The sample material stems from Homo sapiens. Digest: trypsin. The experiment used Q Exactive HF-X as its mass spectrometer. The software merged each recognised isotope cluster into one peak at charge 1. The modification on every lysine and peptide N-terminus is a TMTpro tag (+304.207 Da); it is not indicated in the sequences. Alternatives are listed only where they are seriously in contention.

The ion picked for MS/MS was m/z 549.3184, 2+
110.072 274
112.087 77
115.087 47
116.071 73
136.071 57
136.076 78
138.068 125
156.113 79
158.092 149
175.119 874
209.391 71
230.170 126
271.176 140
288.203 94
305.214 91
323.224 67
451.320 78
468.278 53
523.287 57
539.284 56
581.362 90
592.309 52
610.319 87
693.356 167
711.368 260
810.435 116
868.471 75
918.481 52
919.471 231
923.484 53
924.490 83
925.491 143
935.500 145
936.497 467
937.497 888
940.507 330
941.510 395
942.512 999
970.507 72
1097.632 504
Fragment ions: Imm-R-NH3 (112.087) | y1-NH3 (158.092) | y1 (175.119) | y2-NH3 (271.176) | y2 (288.203) | intact tag (305.214) | b2 (523.287) | b3-H2O (592.309) | b3 (610.319) | b4-H2O (693.356) | b4 (711.368) | b5 (810.435) | precursor (1097.632)
Best hit: SMSTVIR
Match confidence: secure
Alternative assignments: none found
Elemental formula: C40[13C]7H85N11[15N]2O14S
Calculated mass: 1096.6235 Da
Mass error: -1.2 ppm
Intensity explained: 34%
Measured neutral mass: 1096.622 Da
Order not fixed by the main ion series: S1-M2